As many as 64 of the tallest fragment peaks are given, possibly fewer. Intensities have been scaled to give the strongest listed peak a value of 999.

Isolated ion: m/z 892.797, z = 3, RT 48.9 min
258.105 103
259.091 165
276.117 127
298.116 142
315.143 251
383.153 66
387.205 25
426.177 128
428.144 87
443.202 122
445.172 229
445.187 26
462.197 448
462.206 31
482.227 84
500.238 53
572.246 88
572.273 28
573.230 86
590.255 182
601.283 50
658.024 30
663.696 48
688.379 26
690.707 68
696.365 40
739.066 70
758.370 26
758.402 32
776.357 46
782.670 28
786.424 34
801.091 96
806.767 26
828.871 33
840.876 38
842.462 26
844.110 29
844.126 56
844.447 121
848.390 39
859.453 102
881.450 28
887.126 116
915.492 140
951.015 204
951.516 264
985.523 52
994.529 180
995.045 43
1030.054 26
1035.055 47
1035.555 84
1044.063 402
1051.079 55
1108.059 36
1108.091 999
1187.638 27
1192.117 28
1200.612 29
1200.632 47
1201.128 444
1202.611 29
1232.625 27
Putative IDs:
  DPTSVTLKPMEIRTFLASVQWQE, probability 0.90
Molecular formula: C120H190N30O37S
Monoisotopic mass: 2675.3629 Da
Bond coverage: 9 of 22
Protein's organism: Mus musculus
Measured neutral mass: 2675.369 Da
Order not fixed by the main ion series: D1-V5, L7-K8, P9-L16, Q22-E23
Peaks accounted for: 276.117 -> y2, 462.197 -> y3, 590.255 -> y4, 776.357 -> y6, 500.238 -> b5, 601.283 -> b6, 842.462 -> b8, 915.492 -> b16^2, 951.015 -> b17^2, 994.529 -> b18^2, 1044.063 -> b19^2, 1108.091 -> b20^2, 1201.128 -> b21^2, 258.105 -> y2-H2O, 259.091 -> y2-NH3, 445.172 -> y3-NH3, 572.246 -> y4-H2O, 573.230 -> y4-NH3, 383.153 -> b4-H2O, 482.227 -> b5-H2O, 696.365 -> b7-H2O, 985.523 -> b18-H2O^2, 1035.055 -> b19-H2O^2, 1035.555 -> b19-NH3^2, 1192.117 -> b21-H2O^2, 887.126 -> precursor-NH3^3, 315.143 -> QW internal, 443.202 -> QWQ internal, 951.516 -> b17^2 M+1

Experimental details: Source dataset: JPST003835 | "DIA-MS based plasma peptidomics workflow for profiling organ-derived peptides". The sample was prepared from Mus musculus. The study builds a DIA-MS peptidomics workflow for mouse plasma, using organ-derived peptides to make empirical spectral libraries. Peptide extracts from plasma and eleven organs were acquired by DDA and DIA, used to build libraries, and then applied to plasma DIA data. The sample: material: kidney; extract: endogenous peptide extract. The peptides were measured without protease digestion. Instrument | timsTOF HT.